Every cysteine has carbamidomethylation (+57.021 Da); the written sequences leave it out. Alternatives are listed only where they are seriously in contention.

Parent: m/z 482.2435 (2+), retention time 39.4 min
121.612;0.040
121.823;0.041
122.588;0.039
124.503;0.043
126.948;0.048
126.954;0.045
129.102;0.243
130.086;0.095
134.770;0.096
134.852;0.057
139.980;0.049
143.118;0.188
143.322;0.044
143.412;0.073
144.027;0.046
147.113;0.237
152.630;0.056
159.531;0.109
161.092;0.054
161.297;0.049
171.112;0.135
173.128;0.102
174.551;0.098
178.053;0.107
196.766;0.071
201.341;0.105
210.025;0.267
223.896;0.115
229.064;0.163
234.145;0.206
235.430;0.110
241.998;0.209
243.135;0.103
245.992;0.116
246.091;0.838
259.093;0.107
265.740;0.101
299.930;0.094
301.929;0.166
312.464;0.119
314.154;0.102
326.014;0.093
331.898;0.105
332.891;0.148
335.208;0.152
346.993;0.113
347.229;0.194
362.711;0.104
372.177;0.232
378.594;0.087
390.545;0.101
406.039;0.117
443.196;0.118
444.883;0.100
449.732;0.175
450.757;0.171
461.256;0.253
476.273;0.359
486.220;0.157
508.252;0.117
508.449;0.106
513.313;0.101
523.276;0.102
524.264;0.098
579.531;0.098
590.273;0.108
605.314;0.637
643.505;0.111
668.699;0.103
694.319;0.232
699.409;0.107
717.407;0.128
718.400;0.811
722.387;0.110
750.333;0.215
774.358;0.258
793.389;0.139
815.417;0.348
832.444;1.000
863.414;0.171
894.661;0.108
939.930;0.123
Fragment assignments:
| m/z | ion |
|---|---|
| 129.10 | y1-H2O+ |
| 130.09 | y1-NH3+ |
| 147.11 | y1+ |
| 229.06 | b2-NH3+ |
| 234.15 | y2+ |
| 246.09 | b2+ |
| 347.23 | y3+ |
| 372.18 | int IEE |
| 476.27 | y4+ |
| 486.22 | int NIEE |
| 605.31 | y5+ |
| 718.40 | y6+ |
| 815.42 | y7-NH3+ |
| 832.44 | y7+ |
Peptide: MNIEEISK (confident)
Modifications: none
Theoretical neutral mass: 962.4743 Da
Explained intensity: 42%
Bond coverage: 7 of 7
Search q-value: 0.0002
Protein's organism: Dehalococcoides mccartyi
Precursor neutral mass: 962.472 Da

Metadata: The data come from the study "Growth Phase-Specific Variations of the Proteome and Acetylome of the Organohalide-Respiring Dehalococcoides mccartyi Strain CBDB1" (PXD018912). In terms of species, the sample is from Dehalococcoides mccartyi CBDB1. Conditions of this sample: strain: CBDB1; material: cells; medium: carbonate-buffered synthetic medium with acetate, hydrogen and 1,2,3-trichlorobenzene. The enzyme used for digestion was trypsin.